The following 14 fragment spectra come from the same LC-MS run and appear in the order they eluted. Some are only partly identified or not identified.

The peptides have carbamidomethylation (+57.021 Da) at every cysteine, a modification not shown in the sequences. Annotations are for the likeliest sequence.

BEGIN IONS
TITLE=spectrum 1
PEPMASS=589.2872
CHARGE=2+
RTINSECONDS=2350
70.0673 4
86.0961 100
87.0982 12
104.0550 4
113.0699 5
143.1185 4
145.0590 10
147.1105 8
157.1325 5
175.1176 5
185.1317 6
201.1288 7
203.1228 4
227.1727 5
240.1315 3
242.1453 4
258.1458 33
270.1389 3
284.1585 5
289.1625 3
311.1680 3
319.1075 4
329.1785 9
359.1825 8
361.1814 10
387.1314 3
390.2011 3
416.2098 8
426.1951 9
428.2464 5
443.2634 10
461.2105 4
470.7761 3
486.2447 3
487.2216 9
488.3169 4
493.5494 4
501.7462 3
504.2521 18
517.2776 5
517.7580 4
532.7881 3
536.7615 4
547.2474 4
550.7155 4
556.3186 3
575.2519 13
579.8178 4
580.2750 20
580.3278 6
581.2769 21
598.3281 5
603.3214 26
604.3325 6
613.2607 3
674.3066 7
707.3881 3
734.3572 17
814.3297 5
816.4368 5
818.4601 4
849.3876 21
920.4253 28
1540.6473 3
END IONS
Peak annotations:
| m/z | ion |
|---|---|
| 175.12 | y1 +R |
| 289.16 | y3 +GG |
| 504.25 | y5 +NT |
| 603.32 | y6 +V |
| 734.36 | y7 +M |
| 849.39 | y8 +D |
| 920.43 | y9 +A |
| 145.06 | b2 +SG |
| 258.15 | b3 +I |
| 329.18 | b4 +A |
| 575.25 | b6 +DM |
| 674.31 | b7 +V |
| 486.24 | y5-18 |
| 487.22 | y5-17 |
| 536.76 | y11-18^2 |
| 240.13 | b3-18 |
| 311.17 | b4-18 |
| 426.20 | b5-18 |
| 580.28 | precursor-18^2 |
| 86.10 | immonium L/I |
| 104.06 | immonium M |
| 87.10 | immonium L/I M+1 |
Putative peptide: SGIADMVNTGGR
Reliability: 0.99
Theoretical neutral mass: 1176.5557 Da | Backbone bonds with an ion: 8 of 11 | Protein match: Leucine aminopeptidase 3 (L484_002874, W9RX96)

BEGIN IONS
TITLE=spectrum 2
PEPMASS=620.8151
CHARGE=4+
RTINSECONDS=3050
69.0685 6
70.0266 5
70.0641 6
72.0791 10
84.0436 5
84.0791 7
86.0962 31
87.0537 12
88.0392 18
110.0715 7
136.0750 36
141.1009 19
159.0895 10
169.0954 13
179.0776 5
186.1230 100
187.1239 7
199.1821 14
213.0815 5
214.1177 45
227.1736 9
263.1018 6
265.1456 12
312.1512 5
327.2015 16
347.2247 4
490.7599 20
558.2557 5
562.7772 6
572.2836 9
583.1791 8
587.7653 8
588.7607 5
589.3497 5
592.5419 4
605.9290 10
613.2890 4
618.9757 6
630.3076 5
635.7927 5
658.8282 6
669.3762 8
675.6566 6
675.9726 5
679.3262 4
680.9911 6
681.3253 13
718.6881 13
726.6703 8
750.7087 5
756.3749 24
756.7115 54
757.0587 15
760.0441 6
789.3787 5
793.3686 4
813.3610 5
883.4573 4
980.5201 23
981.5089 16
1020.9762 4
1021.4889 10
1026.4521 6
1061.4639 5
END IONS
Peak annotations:
| m/z | ion |
|---|---|
| 347.22 | y3 +TVK |
| 669.38 | y6 +NHA |
| 883.46 | y8 +DV |
| 980.52 | y9 +P |
| 490.76 | y9^2 |
| 572.28 | y10^2 +Y |
| 1020.98 | y18^2 |
| 680.99 | y18^3 |
| 718.69 | y19^3 +I |
| 756.37 | y20^3 +I |
| 214.12 | b2 +NV |
| 327.20 | b3 +I |
| 87.05 | a1 |
| 186.12 | a2 |
| 227.17 | int(II) |
| 70.06 | immonium P |
| 72.08 | immonium V |
| 84.04 | immonium Q-17 |
| 84.08 | immonium K-17 |
| 86.10 | immonium L/I |
| 88.04 | immonium D |
| 110.07 | immonium H |
| 136.08 | immonium Y |
| 159.09 | immonium W |
| 187.12 | a2 M+1 |
| 681.33 | y18^3 M+1 |
| 756.71 | y20^3 M+1 |
Putative peptide: NVIIWGNHSSTQYPDVNHATVK
Reliability: 0.90
Theoretical neutral mass: 2479.2244 Da | Backbone bonds with an ion: 8 of 21 | Protein match: Malate dehydrogenase (L484_021433, W9RPQ1)

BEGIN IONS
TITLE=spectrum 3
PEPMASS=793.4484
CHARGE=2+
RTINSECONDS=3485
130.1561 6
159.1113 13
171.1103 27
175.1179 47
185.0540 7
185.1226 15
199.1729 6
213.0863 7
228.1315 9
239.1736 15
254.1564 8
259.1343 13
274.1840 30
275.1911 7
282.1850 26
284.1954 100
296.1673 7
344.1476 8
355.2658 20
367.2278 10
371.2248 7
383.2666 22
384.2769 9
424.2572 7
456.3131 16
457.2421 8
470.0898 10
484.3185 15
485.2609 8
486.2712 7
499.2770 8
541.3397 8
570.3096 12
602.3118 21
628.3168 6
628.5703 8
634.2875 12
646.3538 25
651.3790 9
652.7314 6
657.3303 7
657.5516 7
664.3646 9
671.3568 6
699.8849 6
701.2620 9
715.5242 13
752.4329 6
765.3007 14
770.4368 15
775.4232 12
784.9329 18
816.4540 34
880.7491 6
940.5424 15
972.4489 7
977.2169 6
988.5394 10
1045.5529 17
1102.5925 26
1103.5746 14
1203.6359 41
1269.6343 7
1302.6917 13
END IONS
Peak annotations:
| m/z | ion |
|---|---|
| 175.12 | y1 +R |
| 274.18 | y2 +V |
| 646.35 | y6 |
| 816.45 | y8 +GI |
| 988.54 | y10 +AT |
| 1045.55 | y11 +G |
| 1102.59 | y12 +G |
| 1203.64 | y13 +T |
| 602.31 | y13^2 |
| 1302.69 | y14 +V |
| 171.11 | b2 +VA |
| 284.20 | b3 +L |
| 383.27 | b4 +V |
| 484.32 | b5 +T |
| 541.34 | b6 +G |
| 770.44 | b9 +GAT |
| 940.54 | b11 +GI |
| 486.27 | y10-17^2 |
| 699.88 | y15-17^2 |
| 651.38 | b8-18 |
| 752.43 | b9-18 |
| 355.27 | a4 |
| 456.31 | a5 |
| 784.93 | precursor-17^2 |
| 228.13 | int(GIG) |
| 371.22 | int(LVTG) |
Putative peptide: VALVTGGATGIGESVVR
Reliability: 0.99
Theoretical neutral mass: 1584.8835 Da | Backbone bonds with an ion: 10 of 16 | Protein match: Xanthoxin dehydrogenase (L484_008603, W9RU72)

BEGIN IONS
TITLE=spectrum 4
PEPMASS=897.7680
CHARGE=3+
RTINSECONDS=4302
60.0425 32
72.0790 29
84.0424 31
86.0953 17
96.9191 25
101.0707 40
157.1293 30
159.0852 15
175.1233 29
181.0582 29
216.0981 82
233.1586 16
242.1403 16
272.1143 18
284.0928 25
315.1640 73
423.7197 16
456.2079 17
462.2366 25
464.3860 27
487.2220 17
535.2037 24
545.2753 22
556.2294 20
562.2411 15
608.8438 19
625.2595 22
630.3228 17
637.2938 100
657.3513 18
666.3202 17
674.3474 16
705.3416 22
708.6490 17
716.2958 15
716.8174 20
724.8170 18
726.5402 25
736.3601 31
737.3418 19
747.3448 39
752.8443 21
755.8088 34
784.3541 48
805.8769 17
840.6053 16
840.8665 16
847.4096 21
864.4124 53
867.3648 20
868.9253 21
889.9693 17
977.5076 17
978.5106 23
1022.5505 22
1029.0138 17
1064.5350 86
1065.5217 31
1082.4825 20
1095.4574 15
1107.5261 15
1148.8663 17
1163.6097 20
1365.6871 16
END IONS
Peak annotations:
| m/z | ion |
|---|---|
| 637.29 | y5 |
| 736.36 | y6 +V |
| 864.41 | y7 +Q |
| 977.51 | y8 +I |
| 1064.54 | y9 +S |
| 1163.61 | y10 +V |
| 1365.69 | y12 +TT |
| 868.93 | y15^2 +DQQ |
| 216.10 | b2 +SQ |
| 315.16 | b3 +V |
| 462.24 | b4 +F |
| 847.41 | y7-17 |
| 674.35 | y12-18^2 |
| 545.28 | b5-18 |
| 72.08 | immonium V |
| 86.10 | immonium L/I |
| 101.07 | immonium Q |
Putative peptide: SQVFTTYQDQQTTVSIQVFEGER
Reliability: 0.99
Theoretical neutral mass: 2690.2824 Da | Backbone bonds with an ion: 11 of 22 | Protein match: Luminal-binding protein 5 (L484_007819, W9RWI9)

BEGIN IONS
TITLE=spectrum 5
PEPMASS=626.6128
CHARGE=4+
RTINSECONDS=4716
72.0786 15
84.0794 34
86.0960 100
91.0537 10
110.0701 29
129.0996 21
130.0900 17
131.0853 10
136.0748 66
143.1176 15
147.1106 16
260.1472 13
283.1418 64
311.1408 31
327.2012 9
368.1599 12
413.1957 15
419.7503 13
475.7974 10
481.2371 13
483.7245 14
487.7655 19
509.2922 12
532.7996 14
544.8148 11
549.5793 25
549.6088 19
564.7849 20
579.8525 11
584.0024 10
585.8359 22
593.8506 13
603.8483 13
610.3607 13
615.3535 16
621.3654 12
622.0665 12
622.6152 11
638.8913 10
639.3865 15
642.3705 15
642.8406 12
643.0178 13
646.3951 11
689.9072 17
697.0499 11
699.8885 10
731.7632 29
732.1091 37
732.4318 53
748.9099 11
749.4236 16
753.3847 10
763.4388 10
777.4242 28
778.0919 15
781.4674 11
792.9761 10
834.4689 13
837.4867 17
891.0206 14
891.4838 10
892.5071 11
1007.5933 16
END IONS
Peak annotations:
| m/z | ion |
|---|---|
| 147.11 | y1 +K |
| 610.36 | y6 |
| 837.49 | y9 +GGL |
| 475.80 | y10^2 +L |
| 1007.59 | y11 +G |
| 638.89 | y14^2 +GIV |
| 731.76 | y23^3 |
| 311.14 | b2 +YF |
| 368.16 | b3 +G |
| 481.24 | b4 +L |
| 564.78 | b10^2 |
| 642.84 | b12^2 +VG |
| 748.91 | b14^2 +IV |
| 777.42 | b15^2 +G |
| 763.44 | y8-17 |
| 283.14 | a2 |
| 327.20 | int(GIVG) |
| 72.08 | immonium V |
| 84.08 | immonium K-17 |
| 86.10 | immonium L/I |
| 110.07 | immonium H |
| 136.07 | immonium Y |
Putative peptide: YFGLDKPGLHVGIVGLGGLGHVAVK
Reliability: 0.90
Theoretical neutral mass: 2502.4111 Da | Backbone bonds with an ion: 11 of 24

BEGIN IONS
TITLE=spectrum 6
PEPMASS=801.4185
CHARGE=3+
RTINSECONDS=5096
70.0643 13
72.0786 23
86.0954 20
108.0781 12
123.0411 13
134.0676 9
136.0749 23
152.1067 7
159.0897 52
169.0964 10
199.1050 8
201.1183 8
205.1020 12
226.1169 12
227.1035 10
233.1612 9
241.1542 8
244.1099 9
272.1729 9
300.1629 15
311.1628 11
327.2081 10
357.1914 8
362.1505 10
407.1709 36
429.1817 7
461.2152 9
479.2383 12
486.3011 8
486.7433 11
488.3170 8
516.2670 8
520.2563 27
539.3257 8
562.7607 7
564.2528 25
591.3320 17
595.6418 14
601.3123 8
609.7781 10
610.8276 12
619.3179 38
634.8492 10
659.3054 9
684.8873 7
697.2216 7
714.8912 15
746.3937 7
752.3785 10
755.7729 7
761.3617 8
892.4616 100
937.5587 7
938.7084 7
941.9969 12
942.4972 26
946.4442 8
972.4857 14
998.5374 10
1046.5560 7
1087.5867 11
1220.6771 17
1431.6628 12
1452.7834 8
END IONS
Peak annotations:
| m/z | ion |
|---|---|
| 488.32 | y4 |
| 937.56 | y8 |
| 1220.68 | y11 +PAD |
| 892.46 | y16^2 |
| 942.00 | y17^2 +V |
| 998.54 | y18^2 +I |
| 407.17 | b3 +YGW |
| 520.26 | b4 +I |
| 619.32 | b5 +V |
| 601.31 | b5-18 |
| 591.33 | a5 |
| 169.10 | int(PA) |
| 244.11 | int(GW) |
| 357.19 | int(GWI) |
| 564.25 | int(PAYTM) |
| 70.06 | immonium P |
| 86.10 | immonium L/I |
| 136.07 | immonium Y |
| 159.09 | immonium W |
| 942.50 | y17^2 M+1 |
Putative peptide: YGWIVPAYTMPADAQHITVLR
Reliability: 0.90
Theoretical neutral mass: 2401.2253 Da | Backbone bonds with an ion: 6 of 20 | Protein match: Glutamate decarboxylase (L484_007798, W9REF8)

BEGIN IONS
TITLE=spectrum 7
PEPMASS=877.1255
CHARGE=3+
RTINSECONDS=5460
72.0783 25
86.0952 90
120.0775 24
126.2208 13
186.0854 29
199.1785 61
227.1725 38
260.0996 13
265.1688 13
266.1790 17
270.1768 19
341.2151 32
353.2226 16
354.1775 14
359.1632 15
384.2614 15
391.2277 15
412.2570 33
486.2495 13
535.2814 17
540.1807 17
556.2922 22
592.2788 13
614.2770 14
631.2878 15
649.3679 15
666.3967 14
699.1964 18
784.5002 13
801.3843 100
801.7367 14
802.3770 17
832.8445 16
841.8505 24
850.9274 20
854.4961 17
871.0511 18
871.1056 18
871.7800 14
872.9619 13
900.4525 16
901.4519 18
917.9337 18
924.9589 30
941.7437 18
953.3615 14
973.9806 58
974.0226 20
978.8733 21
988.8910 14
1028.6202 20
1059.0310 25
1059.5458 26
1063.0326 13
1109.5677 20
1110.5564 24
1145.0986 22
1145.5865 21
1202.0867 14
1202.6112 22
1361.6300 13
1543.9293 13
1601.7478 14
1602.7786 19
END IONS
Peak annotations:
| m/z | ion |
|---|---|
| 900.45 | y7 |
| 486.25 | y8^2 +A |
| 1601.75 | y15 |
| 801.38 | y15^2 |
| 850.93 | y16^2 +V |
| 973.98 | y18^2 +VF |
| 1059.03 | y20^2 +GI |
| 1109.57 | y21^2 +T |
| 1145.10 | y22^2 +A |
| 1202.09 | y23^2 +N |
| 801.74 | y23^3 |
| 227.17 | b2 +LL |
| 341.22 | b3 +N |
| 412.26 | b4 +A |
| 1028.62 | b10 |
| 1145.59 | b23-18^2 |
| 199.18 | a2 |
| 384.26 | a4 |
| 354.18 | int(GQAP) |
| 72.08 | immonium V |
| 86.10 | immonium L/I |
| 901.45 | y7 M+1 |
Putative peptide: LLNATGIVFVPGSGFGQAPGTWHFR
Reliability: 0.90
Theoretical neutral mass: 2628.3601 Da | Backbone bonds with an ion: 9 of 24 | Protein match: alanine transaminase (L484_017993, W9RA79)

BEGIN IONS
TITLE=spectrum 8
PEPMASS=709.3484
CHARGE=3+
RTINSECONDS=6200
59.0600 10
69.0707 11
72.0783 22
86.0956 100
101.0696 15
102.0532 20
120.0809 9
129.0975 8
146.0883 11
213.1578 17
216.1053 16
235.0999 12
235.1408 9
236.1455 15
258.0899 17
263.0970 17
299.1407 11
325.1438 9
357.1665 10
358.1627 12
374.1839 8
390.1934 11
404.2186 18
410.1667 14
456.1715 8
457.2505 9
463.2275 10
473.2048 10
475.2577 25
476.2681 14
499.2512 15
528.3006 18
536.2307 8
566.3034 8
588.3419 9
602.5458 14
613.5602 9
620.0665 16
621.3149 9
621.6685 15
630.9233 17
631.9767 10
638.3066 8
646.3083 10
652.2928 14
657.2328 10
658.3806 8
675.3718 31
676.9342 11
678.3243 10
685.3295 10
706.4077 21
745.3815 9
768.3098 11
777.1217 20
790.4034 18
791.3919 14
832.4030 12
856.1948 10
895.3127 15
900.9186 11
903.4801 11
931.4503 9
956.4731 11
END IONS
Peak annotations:
| m/z | ion |
|---|---|
| 404.22 | y3 +TQR |
| 475.26 | y4 +A |
| 588.34 | y5 +I |
| 675.37 | y6 +S |
| 790.40 | y7 +D |
| 903.48 | y8 +L |
| 685.33 | b7 |
| 832.40 | b8 +F |
| 457.25 | y4-18 |
| 410.17 | int(FFD) |
| 72.08 | immonium V |
| 86.10 | immonium L/I |
| 101.07 | immonium Q |
| 102.05 | immonium E |
| 120.08 | immonium F |
Putative peptide: GSAPCVLFFDELDSIATQR
Reliability: 0.90
Theoretical neutral mass: 2125.0150 Da | Backbone bonds with an ion: 8 of 18 | Protein match: Cell division cycle protein 48-like protein (L484_024355, W9RWY6)

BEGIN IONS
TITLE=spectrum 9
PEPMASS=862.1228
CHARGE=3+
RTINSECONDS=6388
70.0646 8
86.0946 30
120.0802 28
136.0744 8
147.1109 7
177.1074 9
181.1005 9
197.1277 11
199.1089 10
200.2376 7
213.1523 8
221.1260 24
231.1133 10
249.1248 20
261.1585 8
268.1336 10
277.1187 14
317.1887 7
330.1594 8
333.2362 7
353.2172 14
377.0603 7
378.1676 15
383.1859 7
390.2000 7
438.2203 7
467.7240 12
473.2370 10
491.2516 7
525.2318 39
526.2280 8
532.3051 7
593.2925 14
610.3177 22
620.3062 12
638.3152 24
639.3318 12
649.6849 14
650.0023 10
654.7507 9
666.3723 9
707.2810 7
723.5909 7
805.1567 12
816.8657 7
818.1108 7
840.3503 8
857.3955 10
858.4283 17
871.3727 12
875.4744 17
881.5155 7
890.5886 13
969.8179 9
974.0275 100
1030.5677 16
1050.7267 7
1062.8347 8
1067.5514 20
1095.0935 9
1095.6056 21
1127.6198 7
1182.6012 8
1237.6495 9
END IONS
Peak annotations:
| m/z | ion |
|---|---|
| 268.13 | y4^2 |
| 857.40 | y7 +GQH |
| 1067.55 | y9 +PI |
| 1237.65 | y11 +GL |
| 974.03 | y18^2 |
| 1030.57 | y19^2 +L |
| 1095.09 | y20^2 +E |
| 249.12 | b2 +FT |
| 525.23 | b4 +FE |
| 638.32 | b5 +L |
| 610.32 | y11-18^2 |
| 231.11 | b2-18 |
| 620.31 | b5-18 |
| 221.13 | a2 |
| 199.11 | int(PT) |
| 277.12 | int(FE) |
| 378.17 | int(TFE) |
| 390.20 | int(FEL) |
| 491.25 | int(TFEL) |
| 70.06 | immonium P |
| 86.09 | immonium L/I |
| 120.08 | immonium F |
Putative peptide: FTFELPTPTSILGLPIGQHISCR
Reliability: 0.90
Theoretical neutral mass: 2583.3519 Da | Backbone bonds with an ion: 8 of 22 | Protein match: NADH-cytochrome b5 reductase (L484_020174, W9QYB4)

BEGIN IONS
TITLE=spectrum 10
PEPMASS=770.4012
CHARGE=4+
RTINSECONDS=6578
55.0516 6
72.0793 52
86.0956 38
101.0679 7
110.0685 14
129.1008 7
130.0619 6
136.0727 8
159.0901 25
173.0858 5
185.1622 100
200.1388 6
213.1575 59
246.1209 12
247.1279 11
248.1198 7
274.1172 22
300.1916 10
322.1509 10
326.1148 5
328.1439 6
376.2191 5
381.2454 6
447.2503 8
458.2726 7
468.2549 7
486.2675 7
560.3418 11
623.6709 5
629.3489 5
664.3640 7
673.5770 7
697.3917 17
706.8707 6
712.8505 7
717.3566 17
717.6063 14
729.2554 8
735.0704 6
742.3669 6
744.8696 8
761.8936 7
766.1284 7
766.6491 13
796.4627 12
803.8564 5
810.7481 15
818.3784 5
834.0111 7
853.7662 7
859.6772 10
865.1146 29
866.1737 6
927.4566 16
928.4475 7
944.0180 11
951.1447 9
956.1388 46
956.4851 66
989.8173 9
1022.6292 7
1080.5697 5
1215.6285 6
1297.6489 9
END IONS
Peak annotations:
| m/z | ion |
|---|---|
| 248.12 | y2 +TQ |
| 376.22 | y3 +K |
| 447.25 | y4 +A |
| 560.34 | y5 +I |
| 697.39 | y6 +H |
| 796.46 | y7 +V |
| 1022.63 | y9 +LI |
| 629.35 | y17^3 |
| 1215.63 | y21^2 |
| 810.75 | y21^3 |
| 865.11 | y22^3 +Y |
| 956.14 | y24^3 +SW |
| 717.36 | y24^4 |
| 213.16 | b2 +LV |
| 300.19 | b3 +S |
| 486.27 | b4 +W |
| 468.25 | b4-18 |
| 185.16 | a2 |
| 458.27 | a4 |
| 766.13 | precursor-17^4 |
| 200.14 | int(AK) |
| 246.12 | int(SW-28) |
| 274.12 | int(SW) |
| 72.08 | immonium V |
| 86.10 | immonium L/I |
| 110.07 | immonium H |
| 136.07 | immonium Y |
| 159.09 | immonium W |
| 717.61 | y24^4 M+1 |
Putative peptide: LVSWYDNEWGYSSRVVDLIVHIAKTQ
Reliability: 0.90
Theoretical neutral mass: 3077.5611 Da | Backbone bonds with an ion: 12 of 25 | Protein match: Glyceraldehyde-3-phosphate dehydrogenase (L484_006912, W9SF99)

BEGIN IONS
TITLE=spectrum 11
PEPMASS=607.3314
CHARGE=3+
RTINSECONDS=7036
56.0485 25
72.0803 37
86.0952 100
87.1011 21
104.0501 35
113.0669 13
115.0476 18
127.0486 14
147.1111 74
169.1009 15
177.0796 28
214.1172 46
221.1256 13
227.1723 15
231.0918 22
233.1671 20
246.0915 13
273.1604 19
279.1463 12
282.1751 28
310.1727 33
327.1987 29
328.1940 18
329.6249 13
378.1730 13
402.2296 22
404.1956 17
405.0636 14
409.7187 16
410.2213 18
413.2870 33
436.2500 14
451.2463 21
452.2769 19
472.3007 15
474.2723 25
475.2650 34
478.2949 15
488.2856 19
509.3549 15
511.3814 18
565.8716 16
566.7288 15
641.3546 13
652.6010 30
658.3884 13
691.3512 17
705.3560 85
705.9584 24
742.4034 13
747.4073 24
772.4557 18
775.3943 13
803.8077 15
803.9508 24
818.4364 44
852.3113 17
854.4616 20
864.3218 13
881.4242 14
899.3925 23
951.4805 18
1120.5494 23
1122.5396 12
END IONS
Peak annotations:
| m/z | ion |
|---|---|
| 147.11 | y1 +K |
| 310.17 | y2 +Y |
| 705.36 | y5 +FTF |
| 818.44 | y6 +I |
| 409.72 | y6^2 |
| 1120.55 | y10 |
| 747.41 | y13^2 +LFL |
| 214.12 | b2 +VN |
| 327.20 | b3 +L |
| 854.46 | b9-17 |
| 488.29 | int(NLLF) |
| 72.08 | immonium V |
| 86.10 | immonium L/I |
| 104.05 | immonium M |
Putative peptide: VNLLFLGGGMIFTFYK
Reliability: 0.90
Theoretical neutral mass: 1818.9742 Da | Backbone bonds with an ion: 7 of 15 | Protein match: Phosphoglycerate kinase (L484_003013, W9QWX1)

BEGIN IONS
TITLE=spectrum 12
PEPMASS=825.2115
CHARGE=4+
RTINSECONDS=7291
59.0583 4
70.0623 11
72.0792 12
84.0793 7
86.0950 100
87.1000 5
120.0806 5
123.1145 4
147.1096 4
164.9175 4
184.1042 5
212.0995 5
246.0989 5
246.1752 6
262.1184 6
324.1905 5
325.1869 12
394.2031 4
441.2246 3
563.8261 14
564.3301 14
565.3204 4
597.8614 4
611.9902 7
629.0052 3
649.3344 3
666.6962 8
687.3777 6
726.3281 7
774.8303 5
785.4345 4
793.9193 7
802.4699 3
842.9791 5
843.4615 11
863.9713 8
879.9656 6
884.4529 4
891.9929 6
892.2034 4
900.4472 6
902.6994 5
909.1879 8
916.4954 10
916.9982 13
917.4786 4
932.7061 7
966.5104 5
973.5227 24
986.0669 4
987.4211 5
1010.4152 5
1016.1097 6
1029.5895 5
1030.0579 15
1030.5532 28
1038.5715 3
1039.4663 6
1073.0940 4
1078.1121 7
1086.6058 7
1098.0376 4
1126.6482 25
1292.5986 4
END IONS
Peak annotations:
| m/z | ion |
|---|---|
| 802.47 | y7 |
| 1029.59 | y9 +NL |
| 1126.65 | y10 +P |
| 563.83 | y10^2 |
| 916.50 | b15^2 |
| 973.52 | b16^2 +N |
| 1030.06 | b17^2 +L |
| 1086.61 | b18^2 +L |
| 785.43 | y7-17 |
| 262.12 | int(FN) |
| 325.19 | int(PLN) |
| 72.08 | immonium V |
| 86.10 | immonium L/I |
| 120.08 | immonium F |
| 87.10 | immonium L/I M+1 |
| 564.33 | y10^2 M+1 |
| 917.00 | b15^2 M+1 |
| 1030.55 | b17^2 M+1 |
Putative peptide: LPLNHEILYHLQNVFNLLPNLNISELVK
Reliability: 0.60

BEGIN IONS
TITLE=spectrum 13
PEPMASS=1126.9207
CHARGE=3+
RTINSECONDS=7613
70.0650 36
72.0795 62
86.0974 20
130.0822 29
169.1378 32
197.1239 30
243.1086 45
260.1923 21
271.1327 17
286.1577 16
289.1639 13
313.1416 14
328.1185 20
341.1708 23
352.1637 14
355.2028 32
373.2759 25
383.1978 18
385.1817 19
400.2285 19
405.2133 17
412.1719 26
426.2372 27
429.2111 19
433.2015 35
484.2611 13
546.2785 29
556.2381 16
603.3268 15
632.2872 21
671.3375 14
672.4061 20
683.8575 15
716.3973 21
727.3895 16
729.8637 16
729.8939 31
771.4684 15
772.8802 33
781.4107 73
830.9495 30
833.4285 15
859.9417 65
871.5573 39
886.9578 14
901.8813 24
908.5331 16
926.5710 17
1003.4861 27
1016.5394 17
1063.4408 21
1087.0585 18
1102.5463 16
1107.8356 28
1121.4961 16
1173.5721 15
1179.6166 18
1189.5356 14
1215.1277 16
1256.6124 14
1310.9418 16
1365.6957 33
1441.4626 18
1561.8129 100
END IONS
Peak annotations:
| m/z | ion |
|---|---|
| 260.19 | y2 +LK |
| 373.28 | y3 +L |
| 672.41 | y6 +NQG |
| 771.47 | y7 +V |
| 1016.54 | y9 +NM |
| 1179.62 | y10 +Y |
| 1365.70 | y11 +W |
| 1561.81 | y13 +PV |
| 781.41 | y13^2 |
| 830.95 | y14^2 +V |
| 433.20 | b4 |
| 716.40 | b7 +LGL |
| 405.21 | a4 |
| 243.11 | int(GNA) |
| 70.07 | immonium P |
| 72.08 | immonium V |
| 86.10 | immonium L/I |
Putative peptide: FDGILGLGFQEISVGNAVPVWYNMVNQGLLK
Reliability: 0.90
Theoretical neutral mass: 3377.7482 Da | Backbone bonds with an ion: 11 of 30 | Protein match: Aspartic proteinase (L484_008067, W9RRG4)

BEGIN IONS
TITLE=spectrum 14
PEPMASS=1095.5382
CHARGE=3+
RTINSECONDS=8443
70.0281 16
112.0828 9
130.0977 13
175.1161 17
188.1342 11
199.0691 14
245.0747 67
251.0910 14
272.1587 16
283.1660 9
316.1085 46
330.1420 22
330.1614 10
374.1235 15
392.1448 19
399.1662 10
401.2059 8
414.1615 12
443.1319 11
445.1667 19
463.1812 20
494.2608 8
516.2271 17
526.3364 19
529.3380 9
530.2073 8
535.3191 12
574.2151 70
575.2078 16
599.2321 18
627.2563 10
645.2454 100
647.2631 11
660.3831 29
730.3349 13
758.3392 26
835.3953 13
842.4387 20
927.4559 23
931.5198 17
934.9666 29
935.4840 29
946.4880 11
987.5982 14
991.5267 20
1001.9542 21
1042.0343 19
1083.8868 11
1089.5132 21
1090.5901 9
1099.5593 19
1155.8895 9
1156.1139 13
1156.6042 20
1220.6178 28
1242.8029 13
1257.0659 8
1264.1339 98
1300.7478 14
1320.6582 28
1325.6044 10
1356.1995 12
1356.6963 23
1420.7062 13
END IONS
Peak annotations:
| m/z | ion |
|---|---|
| 175.12 | y1 +R |
| 529.34 | y4 +QLL |
| 660.38 | y5 +M |
| 987.60 | y8 +TLI |
| 934.97 | y16^2 |
| 991.53 | y17^2 +L |
| 1042.03 | y18^2 +T |
| 1099.56 | y19^2 +D |
| 1156.11 | y20^2 +L |
| 1220.62 | y21^2 +E |
| 1264.13 | y22^2 +S |
| 1320.66 | y23^2 +I |
| 1356.20 | y24^2 +A |
| 1420.71 | y25^2 +E |
| 330.14 | b3 +[Gln->pyro-Glu]-QAF |
| 445.17 | b4 +D |
| 574.22 | b5 +E |
| 645.25 | b6 +A |
| 758.34 | b7 +I |
| 1300.75 | y11-17 |
| 730.33 | a7 |
| 1089.51 | precursor-18^3 |
| 245.07 | int(DE) |
| 272.16 | int(AIS) |
| 392.14 | int(FDE) |
| 463.18 | int(AFDE) |
| 1356.70 | y24^2 M+1 |
Putative peptide: [Gln->pyro-Glu]-QAFDEAISELDTLGEDSYKDSTLIMQLLR
Reliability: 0.99
Theoretical neutral mass: 3283.5806 Da | Backbone bonds with an ion: 15 of 28 | Protein match: 14-3-3 protein 4 (L484_008661, W9RXJ7)

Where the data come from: This sample is of Morus alba origin. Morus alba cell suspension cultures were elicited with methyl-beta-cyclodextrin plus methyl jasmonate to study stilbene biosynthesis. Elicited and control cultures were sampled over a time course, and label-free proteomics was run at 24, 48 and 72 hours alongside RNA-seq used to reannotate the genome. Recorded for this sample: material: suspension culture cells; extract: total protein, phenol extraction, tryptic digest; time: 72 h. Protein cleavage by trypsin. The fragmentation method was CID, and the measurements were made on 6550 iFunnel Q-TOF LC/MS.